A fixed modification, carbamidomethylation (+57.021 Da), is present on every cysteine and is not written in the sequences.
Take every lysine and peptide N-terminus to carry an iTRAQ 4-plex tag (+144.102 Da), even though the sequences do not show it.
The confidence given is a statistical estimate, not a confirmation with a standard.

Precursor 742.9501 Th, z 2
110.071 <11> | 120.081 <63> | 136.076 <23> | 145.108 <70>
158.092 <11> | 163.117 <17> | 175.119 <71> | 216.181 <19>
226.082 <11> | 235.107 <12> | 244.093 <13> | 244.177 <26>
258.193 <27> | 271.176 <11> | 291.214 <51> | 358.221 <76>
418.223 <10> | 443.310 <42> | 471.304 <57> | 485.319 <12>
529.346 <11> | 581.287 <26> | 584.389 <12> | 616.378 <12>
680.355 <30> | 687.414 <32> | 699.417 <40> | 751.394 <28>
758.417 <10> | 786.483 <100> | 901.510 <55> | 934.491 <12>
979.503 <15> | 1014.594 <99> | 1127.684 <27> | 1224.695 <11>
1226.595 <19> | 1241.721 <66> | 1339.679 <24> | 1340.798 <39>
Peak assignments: 175.12 [y1 +R], 529.35 [y5], 616.38 [y6 +S], 687.41 [y7 +A], 786.48 [y8 +V], 901.51 [y9 +D], 1014.59 [y10 +L], 1127.68 [y11 +I], 1241.72 [y12 +N], 244.18 [b1 +V], 358.22 [b2 +N], 471.30 [b3 +I], 584.39 [b4 +L], 699.42 [b5 +D], 158.09 [y1-NH3], 271.18 [y2-NH3], 1224.70 [y12-NH3], 216.18 [a1], 443.31 [a3], 145.11 [intact tag]
Putative IDs:
  VNILDVASGALLR - 0.99
Calculated mass: 1483.8844 Da | Precursor mass error: +0.8 ppm | Cleavages seen: 9 of 12 | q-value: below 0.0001 | Protein match: Transducin beta-like protein 3 (Tbl3, Q8C4J7) | Residues: 47-59 | Precursor neutral mass: 1483.886 Da

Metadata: This one is from Mus musculus. Recorded for this sample: material: sperm; itraq mix: Cmtm4 knockout and wild type. Enzymatic digestion was performed using trypsin. What were the spectra measured on? Q Exactive.